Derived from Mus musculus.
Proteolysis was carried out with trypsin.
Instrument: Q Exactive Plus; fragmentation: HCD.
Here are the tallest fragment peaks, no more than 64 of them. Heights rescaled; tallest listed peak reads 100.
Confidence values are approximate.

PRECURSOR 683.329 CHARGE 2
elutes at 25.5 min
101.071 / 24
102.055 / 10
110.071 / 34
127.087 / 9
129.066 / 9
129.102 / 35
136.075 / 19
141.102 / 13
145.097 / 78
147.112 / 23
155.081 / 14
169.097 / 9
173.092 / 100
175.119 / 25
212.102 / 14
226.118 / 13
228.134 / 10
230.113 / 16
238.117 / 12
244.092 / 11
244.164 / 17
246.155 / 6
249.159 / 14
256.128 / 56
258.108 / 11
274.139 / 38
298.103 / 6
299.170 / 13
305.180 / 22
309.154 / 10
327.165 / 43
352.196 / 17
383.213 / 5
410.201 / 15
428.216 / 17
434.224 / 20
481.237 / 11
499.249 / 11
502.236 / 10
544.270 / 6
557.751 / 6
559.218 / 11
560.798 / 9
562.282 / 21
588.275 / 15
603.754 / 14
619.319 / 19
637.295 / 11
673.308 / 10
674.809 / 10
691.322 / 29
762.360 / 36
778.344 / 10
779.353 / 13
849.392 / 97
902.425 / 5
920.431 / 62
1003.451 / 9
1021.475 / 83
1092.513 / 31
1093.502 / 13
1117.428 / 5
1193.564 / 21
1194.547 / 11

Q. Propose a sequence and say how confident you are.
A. TATATASAEQEGTK
Probability correct: 0.99

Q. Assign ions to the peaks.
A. imm(Q) at 101.07 | imm(E) at 102.06 | y1-H2O at 129.10 | a2 at 145.10 | y1 at 147.11 | b2-H2O at 155.08 | b2 at 173.09 | ASA-H2O internal at 212.10 | ASA internal at 230.11 | b3-H2O at 256.13 | EQ internal at 258.11 | b3 at 274.14 | y3 at 305.18 | b4-H2O at 327.17 | b5-H2O at 428.22 | y4 at 434.22 | b6-H2O at 499.25 | y10-H2O^2 at 502.24 | y5-H2O at 544.27 | y5 at 562.28 | y12-H2O^2 at 588.28 | y6-H2O at 673.31 | p-NH3^2 at 674.81 | y6 at 691.32 | y7 at 762.36 | y8 at 849.39 | y9-H2O at 902.43 | y9 at 920.43 | y10 at 1021.48 | y11 at 1092.51 | y12 at 1193.56

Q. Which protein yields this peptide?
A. Intercellular adhesion molecule 5 (Icam5, Q60625), residues 285 to 298.

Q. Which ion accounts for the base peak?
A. mz=173.092; ion=b2; description=the first 2 residues (TA), charge 1+

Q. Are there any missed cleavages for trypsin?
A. Zero missed sites.